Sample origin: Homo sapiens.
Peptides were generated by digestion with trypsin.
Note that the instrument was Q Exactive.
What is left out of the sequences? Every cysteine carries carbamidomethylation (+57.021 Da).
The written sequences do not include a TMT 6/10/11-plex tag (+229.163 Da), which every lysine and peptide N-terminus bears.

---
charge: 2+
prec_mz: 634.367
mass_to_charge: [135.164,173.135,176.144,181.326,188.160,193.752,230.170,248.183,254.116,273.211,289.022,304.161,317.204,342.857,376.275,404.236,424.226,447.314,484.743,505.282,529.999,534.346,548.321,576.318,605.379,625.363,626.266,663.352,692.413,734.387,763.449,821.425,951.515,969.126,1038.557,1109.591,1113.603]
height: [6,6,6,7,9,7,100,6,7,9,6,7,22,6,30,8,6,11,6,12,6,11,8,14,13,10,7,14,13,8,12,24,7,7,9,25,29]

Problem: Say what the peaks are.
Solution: y1 376.275 | y2 447.314 | y3 534.346 | y4 605.379 | y5 692.413 | y6 763.449 | y8 951.515 | b1 317.204 | b2 404.236 | b3 505.282 | b4 576.318 | b5 663.352 | b6 734.387 | b7 821.425 | a4 548.321 | parent-H2O^2 625.363 | intact tag 230.170

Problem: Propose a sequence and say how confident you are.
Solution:
#1 SSTASASAK (very strong)

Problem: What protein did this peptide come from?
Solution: Hydroxyacyl-coenzyme A dehydrogenase, mitochondrial (HADH, Q16836), residues 15 to 23.

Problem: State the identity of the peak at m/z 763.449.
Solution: The peak at m/z 763.449 is assigned to y6, which represents the last 6 residues (ASASAK), charge 1+.

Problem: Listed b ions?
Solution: b1, b2, b3, b4, b5, b6 and b7.

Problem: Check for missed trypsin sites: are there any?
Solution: Count: 0.